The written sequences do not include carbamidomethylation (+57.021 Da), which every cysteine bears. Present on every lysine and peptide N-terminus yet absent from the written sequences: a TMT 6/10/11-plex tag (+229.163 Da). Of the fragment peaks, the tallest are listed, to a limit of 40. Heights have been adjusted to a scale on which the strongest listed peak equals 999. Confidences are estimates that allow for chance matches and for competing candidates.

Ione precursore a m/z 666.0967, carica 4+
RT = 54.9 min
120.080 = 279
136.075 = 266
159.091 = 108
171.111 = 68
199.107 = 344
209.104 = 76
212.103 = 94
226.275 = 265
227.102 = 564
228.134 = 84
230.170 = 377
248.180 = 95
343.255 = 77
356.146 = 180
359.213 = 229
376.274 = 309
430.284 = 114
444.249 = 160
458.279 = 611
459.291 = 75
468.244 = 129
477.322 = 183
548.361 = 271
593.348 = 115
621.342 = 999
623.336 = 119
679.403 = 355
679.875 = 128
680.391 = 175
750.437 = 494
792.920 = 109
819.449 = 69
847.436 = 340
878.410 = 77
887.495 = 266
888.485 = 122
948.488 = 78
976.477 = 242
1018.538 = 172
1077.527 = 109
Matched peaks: 376.274 (y1 +K) | 477.322 (y2 +T) | 548.361 (y3 +A) | 679.403 (y4 +M) | 750.437 (y5 +A) | 887.495 (y6 +H) | 444.249 (y6++) | 1018.538 (y7 +M) | 623.336 (y10++ +GAV) | 679.875 (y11++ +L) | 792.920 (y13++ +PE) | 359.213 (b1 +E) | 458.279 (b2 +V) | 621.342 (b3 +Y) | 847.436 (b5 +PE) | 976.477 (b6 +E) | 1077.527 (b7 +T) | 430.284 (a2) | 593.348 (a3) | 948.488 (a6) | 171.111 (LG internal) | 199.107 (TP internal) | 209.104 (HA internal) | 227.102 (PE internal) | 228.134 (GAV internal) | 356.146 (PEE internal) | 468.244 (PELGA internal) | 136.075 (imm(Y)) | 230.170 (intact tag)
Likeliest peptide: EVYPEETPELGAVMHAMATK [99%]
Mods: only the fixed ones
Formula: C112[13C]8H191N25[15N]2O36S2
Monoisotopic mass: 2660.3596 Da
Precursor error: -0.7 ppm
Intensity explained: 84%
Cleavages seen: 15 of 19
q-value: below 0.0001
Protein: Glycosaminoglycan xylosylkinase (FAM20B, O75063)
Protein positions: 75-94
Species: Homo sapiens
Observed mass: 2660.358 Da

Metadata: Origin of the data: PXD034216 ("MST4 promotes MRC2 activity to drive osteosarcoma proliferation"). In terms of species, the sample is from Homo sapiens. Recorded for this sample: strain: SaOS-2; material: osteosarcoma cells; tmt mix: MST4 overexpression and empty vector control, three replicates each. Protease for the digest: trypsin. Which instrument and fragmentation? Orbitrap Fusion and HCD.